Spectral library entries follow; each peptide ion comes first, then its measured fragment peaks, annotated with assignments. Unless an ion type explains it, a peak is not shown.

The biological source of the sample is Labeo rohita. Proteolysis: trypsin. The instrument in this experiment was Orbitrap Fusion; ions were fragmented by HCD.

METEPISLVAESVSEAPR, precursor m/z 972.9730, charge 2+
{261.089, 43} b2
{343.203, 30} y3
{362.136, 40} b3
{745.378, 39} y7
{874.417, 51} y8
{945.457, 92} y9
{1044.515, 79} y10
{1157.609, 36} y11
{1244.645, 63} y12
{1454.762, 91} y14
{1455.764, 100} y14 isotope
Match probability: 0.90

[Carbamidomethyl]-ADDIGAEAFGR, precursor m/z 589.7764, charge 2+
{101.070, 27} a1
{102.054, 6} imm(E)
{120.079, 5} imm(F)
{175.117, 14} y1
{216.096, 11} a2
{244.090, 22} b2
{359.116, 67} b3
{450.243, 14} y4
{579.279, 38} y5
{650.317, 30} y6
{707.341, 100} y7
{820.424, 26} y8
{1050.475, 17} y10
Match probability: 0.85

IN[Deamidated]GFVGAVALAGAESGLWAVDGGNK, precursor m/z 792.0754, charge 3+
{102.054, 10} imm(E)
{120.080, 18} imm(F)
{129.065, 12} int GA
{129.101, 14} y1-18
{147.112, 11} y1
{159.090, 56} imm(W)
{258.106, 28} int GAE
{320.120, 14} int N[Deamidated]GF
{329.143, 34} int AGAE
{375.195, 34} y4
{490.223, 51} y5
{589.289, 47} b6
{660.326, 78} b7
{759.399, 25} b8
{830.430, 57} b9
{846.403, 100} y8
{943.523, 19} b10
{1016.514, 39} y10
{1071.563, 23} b12
{1103.538, 42} y11
Match probability: 0.90